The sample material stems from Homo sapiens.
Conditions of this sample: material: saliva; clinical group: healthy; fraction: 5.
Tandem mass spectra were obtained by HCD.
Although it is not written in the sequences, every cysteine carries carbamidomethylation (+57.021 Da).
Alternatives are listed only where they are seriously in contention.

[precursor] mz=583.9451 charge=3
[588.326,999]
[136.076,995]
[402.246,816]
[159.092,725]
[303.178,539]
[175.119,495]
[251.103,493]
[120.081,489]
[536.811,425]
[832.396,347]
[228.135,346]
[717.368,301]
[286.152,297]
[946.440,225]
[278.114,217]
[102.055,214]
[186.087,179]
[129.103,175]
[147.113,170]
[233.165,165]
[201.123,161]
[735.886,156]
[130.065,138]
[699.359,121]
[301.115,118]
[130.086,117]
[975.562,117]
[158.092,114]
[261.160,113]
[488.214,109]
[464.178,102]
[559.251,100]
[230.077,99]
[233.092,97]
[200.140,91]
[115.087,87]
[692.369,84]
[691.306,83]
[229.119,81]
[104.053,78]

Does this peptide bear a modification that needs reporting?
None to report.

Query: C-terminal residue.
Arginine (R)

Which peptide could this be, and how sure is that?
{"GGIYNADLNDEWVQR": 0.99}

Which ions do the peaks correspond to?
588.326 is y4; 136.076 is imm(Y); 402.246 is y3; 159.092 is imm(W); 303.178 is y2; 175.119 is y1; 832.396 is y6; 228.135 is b3; 717.368 is y5; 286.152 is y2-NH3; 946.440 is y7; 278.114 is internal-YN; 102.055 is imm(E); 186.087 is internal-NA; 201.123 is internal-DL-CO; 699.359 is y5-H2O; 301.115 is internal-NAD; 158.092 is y1-NH3; 488.214 is b5-NH3; 464.178 is internal-YNAD; 559.251 is b6-NH3; 230.077 is internal-ND; 200.140 is a3; 691.306 is b7; 229.119 is internal-DL

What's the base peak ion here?
At m/z 588.326 the ion is y4, which denotes the last 4 residues (WVQR), charge 1+.

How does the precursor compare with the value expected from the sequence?
By calculation the m/z is 583.9445, which means an error of +0.9 ppm.